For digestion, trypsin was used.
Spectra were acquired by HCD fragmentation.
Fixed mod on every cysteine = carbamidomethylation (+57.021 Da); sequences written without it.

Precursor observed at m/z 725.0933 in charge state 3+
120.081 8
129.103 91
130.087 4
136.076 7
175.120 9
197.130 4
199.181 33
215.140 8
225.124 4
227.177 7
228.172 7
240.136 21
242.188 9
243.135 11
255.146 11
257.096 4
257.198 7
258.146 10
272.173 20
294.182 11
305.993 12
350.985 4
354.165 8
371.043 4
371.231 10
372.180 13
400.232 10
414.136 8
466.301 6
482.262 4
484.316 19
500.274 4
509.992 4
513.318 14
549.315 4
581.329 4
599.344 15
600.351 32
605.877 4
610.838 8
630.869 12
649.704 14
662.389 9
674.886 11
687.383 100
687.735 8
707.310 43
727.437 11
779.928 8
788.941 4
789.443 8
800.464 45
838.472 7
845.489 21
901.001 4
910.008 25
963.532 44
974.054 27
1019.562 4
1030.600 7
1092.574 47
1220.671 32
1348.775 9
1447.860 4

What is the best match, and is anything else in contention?
ILKEIEVKKEYLSSLQPR, confident

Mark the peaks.
imm(Y) at 136.076 | y1 at 175.120 | a2 at 199.181 | int EI-CO at 215.140 | int EI-H2O at 225.124 | b2 at 227.177 | int VK at 228.172 | int KE-H2O at 240.136 | int LK at 242.188 | int EI at 243.135 | y2-NH3 at 255.146 | int KK at 257.198 | int KE at 258.146 | y2 at 272.173 | int EIE-H2O at 354.165 | int LKE at 371.231 | int EIE at 372.180 | y3 at 400.232 | b4-H2O at 466.301 | b4 at 484.316 | int KEIE at 500.274 | y4 at 513.318 | y5 at 600.351 | b10(2+) at 605.877 | y10(2+) at 610.838 | y16(3+) at 649.704 | y11(2+) at 674.886 | y6 at 687.383 | y13(2+) at 788.941 | y7 at 800.464 | y14(2+) at 845.489 | y15-H2O(2+) at 901.001 | y15(2+) at 910.008 | y8 at 963.532 | y16(2+) at 974.054 | y17(2+) at 1030.600 | y9 at 1092.574 | y10 at 1220.671 | y11 at 1348.775